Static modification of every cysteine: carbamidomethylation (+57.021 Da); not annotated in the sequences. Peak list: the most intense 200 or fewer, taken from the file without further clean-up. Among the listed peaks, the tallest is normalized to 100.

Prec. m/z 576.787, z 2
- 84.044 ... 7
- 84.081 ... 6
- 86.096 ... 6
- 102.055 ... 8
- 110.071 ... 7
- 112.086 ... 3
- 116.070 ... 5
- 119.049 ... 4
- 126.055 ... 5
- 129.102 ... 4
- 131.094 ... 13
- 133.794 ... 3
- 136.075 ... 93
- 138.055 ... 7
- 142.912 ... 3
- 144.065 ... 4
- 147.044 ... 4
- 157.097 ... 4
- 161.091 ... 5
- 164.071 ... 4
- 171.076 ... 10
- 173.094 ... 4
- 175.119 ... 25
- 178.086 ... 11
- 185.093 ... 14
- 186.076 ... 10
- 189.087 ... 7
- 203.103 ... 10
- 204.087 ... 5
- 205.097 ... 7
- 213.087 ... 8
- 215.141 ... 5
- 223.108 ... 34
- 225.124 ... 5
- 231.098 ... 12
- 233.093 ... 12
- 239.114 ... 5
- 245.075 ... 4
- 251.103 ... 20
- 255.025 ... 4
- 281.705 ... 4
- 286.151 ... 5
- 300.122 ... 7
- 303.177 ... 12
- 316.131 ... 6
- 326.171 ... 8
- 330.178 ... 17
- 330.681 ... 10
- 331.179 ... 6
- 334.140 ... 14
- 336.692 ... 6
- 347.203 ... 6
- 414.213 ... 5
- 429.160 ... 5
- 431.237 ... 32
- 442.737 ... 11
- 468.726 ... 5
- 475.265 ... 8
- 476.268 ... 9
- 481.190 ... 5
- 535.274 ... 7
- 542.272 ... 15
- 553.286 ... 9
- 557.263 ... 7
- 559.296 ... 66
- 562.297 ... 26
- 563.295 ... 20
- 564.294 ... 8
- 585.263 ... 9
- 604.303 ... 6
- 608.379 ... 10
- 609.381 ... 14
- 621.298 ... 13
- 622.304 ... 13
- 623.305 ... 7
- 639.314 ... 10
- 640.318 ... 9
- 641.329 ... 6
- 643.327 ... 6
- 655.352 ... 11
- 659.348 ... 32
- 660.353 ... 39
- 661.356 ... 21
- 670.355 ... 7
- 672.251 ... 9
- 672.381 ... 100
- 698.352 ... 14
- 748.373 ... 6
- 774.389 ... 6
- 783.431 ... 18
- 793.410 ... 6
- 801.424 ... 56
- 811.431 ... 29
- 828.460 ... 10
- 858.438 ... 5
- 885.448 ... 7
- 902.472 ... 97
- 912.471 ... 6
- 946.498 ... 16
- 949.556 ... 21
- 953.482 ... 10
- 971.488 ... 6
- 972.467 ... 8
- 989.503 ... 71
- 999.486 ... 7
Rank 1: YSTELQQQR - confident, 99%
Theoretical neutral mass: 1151.5571 Da; Share of listed intensity explained: 53%; Bond coverage: 8 of 8; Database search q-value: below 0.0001; Source protein: PH domain-containing protein (TGME49_202120, S8GEJ5); Protein positions: 1152-1160; Protein's organism: Toxoplasma gondii
Identified fragments: 175.119 is y1+ | 303.177 is y2+ | 431.237 is y3+ | 559.296 is y4+ | 672.381 is y5+ | 336.692 is y5++ | 801.424 is y6+ | 902.472 is y7+ | 989.503 is y8+ | 251.103 is b2+ | 481.190 is b4+ | 286.151 is y2-NH3+ | 414.213 is y3-NH3+ | 542.272 is y4-NH3+ | 655.352 is y5-NH3+ | 885.448 is y7-NH3+ | 442.737 is y7-H2O++ | 971.488 is y8-H2O+ | 233.093 is b2-H2O+ | 334.140 is b3-H2O+ | 223.108 is a2+ | 161.091 is internal ST-CO | 171.076 is internal ST-H2O | 189.087 is internal ST | 203.103 is internal TE-CO | 213.087 is internal TE-H2O | 231.098 is internal TE | 84.044 is immonium E-H2O | 86.096 is immonium L/I | 102.055 is immonium E | 112.086 is immonium R-NH3 | 136.075 is immonium Y

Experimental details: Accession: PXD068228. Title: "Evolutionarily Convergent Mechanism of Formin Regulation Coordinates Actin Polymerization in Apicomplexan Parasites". Organism(s): Toxoplasma gondii ME49. The sample: strain: ME49; extract: in-gel tryptic digest. Peptides were produced with trypsin as the protease. Data acquired on Orbitrap Eclipse.